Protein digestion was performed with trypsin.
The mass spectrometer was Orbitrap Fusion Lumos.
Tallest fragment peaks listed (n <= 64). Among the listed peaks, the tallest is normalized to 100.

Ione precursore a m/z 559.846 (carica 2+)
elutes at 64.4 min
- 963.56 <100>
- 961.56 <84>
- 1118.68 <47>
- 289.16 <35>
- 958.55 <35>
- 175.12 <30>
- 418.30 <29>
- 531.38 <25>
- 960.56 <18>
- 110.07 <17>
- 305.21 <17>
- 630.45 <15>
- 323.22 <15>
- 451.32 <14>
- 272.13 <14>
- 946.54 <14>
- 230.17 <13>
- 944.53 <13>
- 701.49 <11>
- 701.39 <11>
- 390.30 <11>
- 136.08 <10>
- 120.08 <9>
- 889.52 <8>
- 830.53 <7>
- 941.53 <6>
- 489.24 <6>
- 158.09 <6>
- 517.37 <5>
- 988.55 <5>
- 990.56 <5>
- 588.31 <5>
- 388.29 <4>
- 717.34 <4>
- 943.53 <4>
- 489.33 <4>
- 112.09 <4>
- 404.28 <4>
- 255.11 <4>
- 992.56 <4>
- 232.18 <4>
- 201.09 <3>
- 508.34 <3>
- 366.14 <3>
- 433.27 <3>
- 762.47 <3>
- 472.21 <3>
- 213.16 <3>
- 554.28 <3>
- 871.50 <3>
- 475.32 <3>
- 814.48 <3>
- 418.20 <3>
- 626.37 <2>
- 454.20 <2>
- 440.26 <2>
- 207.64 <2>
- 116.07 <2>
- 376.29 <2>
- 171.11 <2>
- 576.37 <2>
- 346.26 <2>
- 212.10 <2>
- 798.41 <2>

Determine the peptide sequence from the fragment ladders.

The 2+ precursor at m/z 559.846 corresponds to a neutral mass of 1117.677 Da.

y series, C-terminal end first, starting from the mass of water plus a proton (19.018):
y1 175.12: +156.10 = R
y2 289.16: +114.04 = N
y3 418.20: +129.04 = E
y4 489.24: +71.04 = A
y5 588.31: +99.07 = V
y6 701.39: +113.08 = L/I
The gap from the last y ion to the whole peptide (MH+) is 417.29, which corresponds to L/I with the terminal +304.21

b ions read from the N-terminal end; the starting point is a proton (1.007):
b1 418.30: +417.29 = L/I with the terminal +304.21
b2 531.38: +113.08 = L/I
b3 630.45: +99.07 = V
b4 701.49: +71.04 = A
b5 830.53: +129.04 = E
Last b ion to whole peptide (MH+, less water): 270.14 = a gap, perhaps N + R

The peptide in the match is [TMTpro]-LLVAENR, at 1117.678 Da by calculation. The steps do not tell L from I, so the letters chosen there are not shown by the ladders.

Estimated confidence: 90%
Also possible: [TMTpro]-ILVAENR (confidence 5%)
Annotation, assuming the first: y1 at 175.12; y2 at 289.16; y3 at 418.20; y4 at 489.24; y5 at 588.31; y6 at 701.39; b1 at 418.30; b2 at 531.38; b3 at 630.45; b4 at 701.49; b5 at 830.53; y1-NH3 at 158.09; y2-NH3 at 272.13; y4-NH3 at 472.21; a1 at 390.30; precursor at 1118.68; imm. R-NH3 at 112.09; tag ion at 305.21